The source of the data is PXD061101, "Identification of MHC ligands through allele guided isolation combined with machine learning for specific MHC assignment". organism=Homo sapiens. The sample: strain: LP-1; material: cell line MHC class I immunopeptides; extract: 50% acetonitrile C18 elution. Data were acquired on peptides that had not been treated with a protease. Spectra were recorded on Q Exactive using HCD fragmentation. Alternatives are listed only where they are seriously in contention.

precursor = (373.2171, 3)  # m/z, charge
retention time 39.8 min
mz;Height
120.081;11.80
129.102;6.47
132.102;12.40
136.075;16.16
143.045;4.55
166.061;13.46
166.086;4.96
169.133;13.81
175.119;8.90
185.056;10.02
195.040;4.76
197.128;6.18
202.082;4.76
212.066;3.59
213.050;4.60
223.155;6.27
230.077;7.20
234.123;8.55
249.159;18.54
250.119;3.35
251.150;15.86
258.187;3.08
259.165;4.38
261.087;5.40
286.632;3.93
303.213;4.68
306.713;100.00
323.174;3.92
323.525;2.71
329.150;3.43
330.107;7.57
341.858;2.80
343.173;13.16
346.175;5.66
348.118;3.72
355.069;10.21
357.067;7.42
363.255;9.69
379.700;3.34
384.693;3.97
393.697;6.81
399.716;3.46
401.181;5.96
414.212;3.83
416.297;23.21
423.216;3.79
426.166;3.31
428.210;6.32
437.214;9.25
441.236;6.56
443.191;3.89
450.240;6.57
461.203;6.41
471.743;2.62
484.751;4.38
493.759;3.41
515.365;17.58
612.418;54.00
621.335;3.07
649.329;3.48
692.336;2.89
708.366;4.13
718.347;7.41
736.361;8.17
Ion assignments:
136.075: imm. Y
169.133: internal-PV-CO
175.119: y(1)
197.128: internal-PV
202.082: a(2)
212.066: b(2)-H2O
213.050: b(2)-NH3
230.077: b(2)
258.187: y(4)²⁺
303.213: y(2)
306.713: y(5)²⁺
363.255: y(6)²⁺
416.297: y(3)
515.365: y(4)
612.418: y(5)
Proposed sequence: DNYIPVIKR
Confidence in the match: very high
Molecular formula: C51H84N14O14
Monoisotopic mass: 1116.6291 Da
Intensity explained: 47%
Organism: Homo sapiens